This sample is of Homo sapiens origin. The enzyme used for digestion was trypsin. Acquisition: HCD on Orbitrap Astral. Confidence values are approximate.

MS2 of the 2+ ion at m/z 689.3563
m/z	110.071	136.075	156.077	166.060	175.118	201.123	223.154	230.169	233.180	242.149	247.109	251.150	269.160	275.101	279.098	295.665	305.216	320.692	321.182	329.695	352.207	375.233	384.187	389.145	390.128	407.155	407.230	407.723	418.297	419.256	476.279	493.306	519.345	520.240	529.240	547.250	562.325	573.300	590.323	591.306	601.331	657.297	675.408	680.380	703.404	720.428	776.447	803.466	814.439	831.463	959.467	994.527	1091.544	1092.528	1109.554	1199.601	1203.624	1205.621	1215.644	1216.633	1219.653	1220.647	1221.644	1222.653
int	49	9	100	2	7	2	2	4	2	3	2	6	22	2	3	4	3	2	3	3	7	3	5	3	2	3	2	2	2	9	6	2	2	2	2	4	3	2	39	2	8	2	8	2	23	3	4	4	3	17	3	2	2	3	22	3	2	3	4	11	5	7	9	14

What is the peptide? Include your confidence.
(+304.21)-NGNLQYDLH [0.99]

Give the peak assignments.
[(156.077, "y1"), (110.071, "immonium H"), (590.323, "b3"), (703.404, "b4"), (1109.554, "b7"), (269.160, "y2"), (831.463, "b5"), (419.256, "b1"), (136.075, "immonium Y"), (675.408, "a4"), (251.150, "y2-H2O"), (476.279, "b2"), (384.187, "y3"), (547.250, "y4"), (803.466, "a5"), (1092.528, "b7-NH3"), (279.098, "int(YD)"), (407.155, "int(QYD)"), (562.325, "a3"), (305.216, "intact tag"), (242.149, "int(LQ)"), (1205.621, "b8-NH3"), (814.439, "b5-NH3"), (520.240, "int(LQYD)"), (529.240, "y4-H2O"), (657.297, "y5-H2O"), (994.527, "b6"), (1091.544, "b7-H2O"), (573.300, "b3-NH3")]

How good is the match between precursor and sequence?
The m/z should be 689.3577 in theory, so the error is -2.1 ppm.

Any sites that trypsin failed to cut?
None present.